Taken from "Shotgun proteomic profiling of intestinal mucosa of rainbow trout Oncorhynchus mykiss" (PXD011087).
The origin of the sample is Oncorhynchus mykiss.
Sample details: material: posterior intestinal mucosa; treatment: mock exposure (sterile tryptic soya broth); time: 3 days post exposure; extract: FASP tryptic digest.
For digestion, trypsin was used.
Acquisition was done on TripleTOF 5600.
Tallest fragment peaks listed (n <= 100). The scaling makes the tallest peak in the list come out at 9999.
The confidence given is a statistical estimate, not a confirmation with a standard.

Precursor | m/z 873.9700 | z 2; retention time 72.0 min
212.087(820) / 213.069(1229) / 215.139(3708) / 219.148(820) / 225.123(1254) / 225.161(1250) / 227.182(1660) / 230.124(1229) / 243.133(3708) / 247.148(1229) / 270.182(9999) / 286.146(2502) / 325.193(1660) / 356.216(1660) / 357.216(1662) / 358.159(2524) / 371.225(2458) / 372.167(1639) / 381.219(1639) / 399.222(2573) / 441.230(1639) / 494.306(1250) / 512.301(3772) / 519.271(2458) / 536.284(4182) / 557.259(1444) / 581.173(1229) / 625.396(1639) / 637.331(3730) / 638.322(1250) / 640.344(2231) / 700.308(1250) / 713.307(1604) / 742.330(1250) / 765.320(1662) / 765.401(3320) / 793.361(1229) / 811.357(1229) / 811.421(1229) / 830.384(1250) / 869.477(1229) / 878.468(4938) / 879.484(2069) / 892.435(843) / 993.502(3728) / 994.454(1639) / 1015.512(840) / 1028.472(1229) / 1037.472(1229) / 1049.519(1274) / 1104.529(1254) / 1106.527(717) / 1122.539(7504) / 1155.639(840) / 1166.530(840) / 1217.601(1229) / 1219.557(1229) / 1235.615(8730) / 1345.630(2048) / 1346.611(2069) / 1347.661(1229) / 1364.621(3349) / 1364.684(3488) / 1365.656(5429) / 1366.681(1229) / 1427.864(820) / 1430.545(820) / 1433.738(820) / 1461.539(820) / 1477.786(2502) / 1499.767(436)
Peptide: GVLIEIEDLQTNQFK
Match confidence: 0.99
Mods: none; Chemical formula: C78H127N19O26; Calculated mass: 1745.9200 Da; Matched intensity: 49%; Backbone bonds with an ion: 9 of 14; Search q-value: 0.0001
Identified fragments:
| m/z | ion |
|---|---|
| 215.139 | internal IE-CO |
| 225.123 | internal IE-H2O |
| 243.133 | internal IE |
| 270.182 | b3 |
| 356.216 | internal LIE |
| 358.159 | internal IED |
| 494.306 | b5-H2O |
| 512.301 | b5 |
| 536.284 | y4 |
| 625.396 | b6 |
| 637.331 | y5 |
| 765.401 | y6 |
| 869.477 | b8 |
| 878.468 | y7 |
| 993.502 | y8 |
| 1104.529 | y9-H2O |
| 1122.539 | y9 |
| 1217.601 | y10-H2O |
| 1235.615 | y10 |
| 1347.661 | y11-NH3 |
| 1364.684 | y11 |